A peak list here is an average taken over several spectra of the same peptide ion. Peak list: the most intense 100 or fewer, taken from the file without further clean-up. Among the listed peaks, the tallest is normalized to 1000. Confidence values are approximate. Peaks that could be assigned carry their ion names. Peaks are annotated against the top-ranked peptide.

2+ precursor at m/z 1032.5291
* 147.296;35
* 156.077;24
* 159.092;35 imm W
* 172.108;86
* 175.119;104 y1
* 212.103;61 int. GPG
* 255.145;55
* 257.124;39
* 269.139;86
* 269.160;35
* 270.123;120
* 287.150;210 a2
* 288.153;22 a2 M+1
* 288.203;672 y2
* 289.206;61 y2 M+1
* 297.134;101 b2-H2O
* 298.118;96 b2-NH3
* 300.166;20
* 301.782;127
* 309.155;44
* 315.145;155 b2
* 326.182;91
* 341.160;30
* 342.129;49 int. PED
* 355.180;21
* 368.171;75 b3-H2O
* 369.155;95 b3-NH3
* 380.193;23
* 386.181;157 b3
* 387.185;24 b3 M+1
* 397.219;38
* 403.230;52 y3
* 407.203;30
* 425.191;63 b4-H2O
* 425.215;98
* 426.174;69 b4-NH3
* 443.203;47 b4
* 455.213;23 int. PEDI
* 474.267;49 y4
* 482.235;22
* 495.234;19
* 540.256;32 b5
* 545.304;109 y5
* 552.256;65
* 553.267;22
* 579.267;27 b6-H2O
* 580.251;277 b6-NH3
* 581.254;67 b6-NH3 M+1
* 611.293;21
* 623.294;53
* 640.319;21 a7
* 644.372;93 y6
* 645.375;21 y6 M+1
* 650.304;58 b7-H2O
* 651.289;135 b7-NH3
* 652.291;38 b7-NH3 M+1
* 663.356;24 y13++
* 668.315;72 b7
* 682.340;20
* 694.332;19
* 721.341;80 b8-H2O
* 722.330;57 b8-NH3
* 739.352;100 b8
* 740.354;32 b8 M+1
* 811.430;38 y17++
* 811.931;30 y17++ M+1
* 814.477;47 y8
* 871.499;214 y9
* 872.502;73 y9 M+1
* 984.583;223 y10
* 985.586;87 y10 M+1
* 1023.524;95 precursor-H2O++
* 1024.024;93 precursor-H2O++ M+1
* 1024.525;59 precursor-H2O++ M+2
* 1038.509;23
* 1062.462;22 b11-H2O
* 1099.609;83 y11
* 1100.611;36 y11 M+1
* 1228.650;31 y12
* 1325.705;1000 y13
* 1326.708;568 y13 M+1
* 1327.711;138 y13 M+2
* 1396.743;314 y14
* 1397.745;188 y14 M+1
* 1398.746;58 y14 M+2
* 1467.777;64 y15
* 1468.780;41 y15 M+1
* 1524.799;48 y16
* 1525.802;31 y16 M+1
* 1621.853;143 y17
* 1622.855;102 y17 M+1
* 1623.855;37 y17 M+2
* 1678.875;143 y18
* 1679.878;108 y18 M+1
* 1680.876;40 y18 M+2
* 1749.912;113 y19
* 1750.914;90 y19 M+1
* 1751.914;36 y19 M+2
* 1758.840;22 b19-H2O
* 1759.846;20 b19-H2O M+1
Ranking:
1. QWAGPGAAPEDIGGIVAADLR, 0.99
Calculated monoisotopic mass: 2063.0436 Da | Protein: Tol-Pal system protein TolB (tolB, P0A855) | Position in protein: 43-63

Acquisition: The specimen is from Escherichia coli. Acquired with HCD fragmentation.